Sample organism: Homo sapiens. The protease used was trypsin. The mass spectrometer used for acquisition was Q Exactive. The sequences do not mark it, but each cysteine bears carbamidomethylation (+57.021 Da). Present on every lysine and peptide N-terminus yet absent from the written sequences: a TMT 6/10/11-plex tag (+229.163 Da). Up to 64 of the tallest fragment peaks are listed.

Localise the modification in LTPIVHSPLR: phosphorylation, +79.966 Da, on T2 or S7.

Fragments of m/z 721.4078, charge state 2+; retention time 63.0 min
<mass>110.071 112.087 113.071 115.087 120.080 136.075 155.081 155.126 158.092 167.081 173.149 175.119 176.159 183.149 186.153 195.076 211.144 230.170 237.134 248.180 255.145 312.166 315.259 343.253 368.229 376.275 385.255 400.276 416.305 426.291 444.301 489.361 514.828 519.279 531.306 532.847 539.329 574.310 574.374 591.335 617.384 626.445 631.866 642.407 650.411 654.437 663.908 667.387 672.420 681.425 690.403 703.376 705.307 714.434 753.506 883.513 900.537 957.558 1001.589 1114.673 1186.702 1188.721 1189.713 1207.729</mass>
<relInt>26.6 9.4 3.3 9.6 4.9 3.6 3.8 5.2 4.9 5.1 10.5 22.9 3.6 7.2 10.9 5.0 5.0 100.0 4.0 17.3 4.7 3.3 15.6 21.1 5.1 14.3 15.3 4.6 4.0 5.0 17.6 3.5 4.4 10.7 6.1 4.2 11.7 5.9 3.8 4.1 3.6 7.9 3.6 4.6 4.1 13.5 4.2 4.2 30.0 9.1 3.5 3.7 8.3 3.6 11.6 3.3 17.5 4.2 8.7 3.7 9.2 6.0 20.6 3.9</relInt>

Take b2 at 444.301, b4 at 654.437 and b5 at 753.506: this evidence fits S7 and not T2. It is on S7, making the peptide LTPIVHS(+79.97)PLR.

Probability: 99%
Interpreted peaks:
110.071  H immonium
112.087  R-NH3 immonium
158.092  y1-NH3
175.119  y1
230.170  tag ion
315.259  a1
343.253  b1
368.229  y3-NH3
385.255  y3
416.305  a2
426.291  b2-H2O
444.301  b2
591.335  y5-H3PO4
626.445  a4
654.437  b4
672.420  precursor-H3PO4^2
690.403  y6-H3PO4
753.506  b5
900.537  y8-H3PO4
1001.589  y9-H3PO4